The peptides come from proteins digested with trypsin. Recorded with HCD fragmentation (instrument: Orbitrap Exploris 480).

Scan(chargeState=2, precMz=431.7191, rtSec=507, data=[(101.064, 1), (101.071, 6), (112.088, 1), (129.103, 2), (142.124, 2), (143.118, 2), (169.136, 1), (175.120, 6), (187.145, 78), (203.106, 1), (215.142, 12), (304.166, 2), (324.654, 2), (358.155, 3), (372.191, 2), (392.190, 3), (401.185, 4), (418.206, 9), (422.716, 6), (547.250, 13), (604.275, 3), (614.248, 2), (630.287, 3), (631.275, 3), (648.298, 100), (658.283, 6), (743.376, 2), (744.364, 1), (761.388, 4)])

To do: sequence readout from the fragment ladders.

With m/z 431.7191 and charge 2+, the precursor has a neutral mass of 861.424 Da.

y series, C-terminal end first, starting from the mass of water plus a proton (19.018):
y1 175.120: +156.102 = R
y2 304.166: +129.046 = E
y3 418.206: +114.040 = N
y4 547.250: +129.044 = E
y5 648.298: +101.048 = T
y6 761.388: +113.090 = L/I
Whole peptide (MH+) minus the last y ion: 101.04 = T

So the match is TLTENER, and its mass works out to 861.419 Da. The mass differences alone cannot distinguish L from I.

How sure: 99%
Peaks accounted for:
175.120  y1+
304.166  y2+
418.206  y3+
547.250  y4+
648.298  y5+
324.654  y5++
761.388  y6+
215.142  b2+
401.185  y3-NH3+
630.287  y5-H2O+
631.275  y5-NH3+
743.376  y6-H2O+
744.364  y6-NH3+
372.191  y6-H2O++
187.145  a2+
422.716  parent-H2O++
112.088  imm(R-NH3)